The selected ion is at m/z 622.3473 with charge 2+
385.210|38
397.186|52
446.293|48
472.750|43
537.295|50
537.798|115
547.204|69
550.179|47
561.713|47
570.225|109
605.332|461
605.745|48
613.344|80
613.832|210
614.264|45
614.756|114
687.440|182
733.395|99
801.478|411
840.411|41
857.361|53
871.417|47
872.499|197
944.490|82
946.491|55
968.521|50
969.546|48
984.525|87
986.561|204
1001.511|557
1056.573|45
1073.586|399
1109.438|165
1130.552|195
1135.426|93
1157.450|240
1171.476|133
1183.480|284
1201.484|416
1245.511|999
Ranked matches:
1. AVSNANGALTVVK: very likely, 90%
Calculated monoisotopic mass: 1242.6932 Da; Precursor error: -10.6 ppm; Explained intensity: 28%; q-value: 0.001; Neutral mass: 1242.680 Da; Specificity: one end was not made by the enzyme; Residues the ladder does not order: A1-V2, G7-L9, T10-K13
Ion assignments: y8 = 801.478, y11 = 1073.586, parent-NH3^2 = 613.832, y10 = 986.561, y9 = 872.499, y7 = 687.440, parent-H2O^2 = 613.344, y11^2 = 537.295, y10-NH3 = 969.546, y4 = 446.293, y11-NH3 = 1056.573

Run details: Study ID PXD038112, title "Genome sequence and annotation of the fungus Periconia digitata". The sample material stems from Periconia digitata. The sample was digested using trypsin. Measured on timsTOF Pro.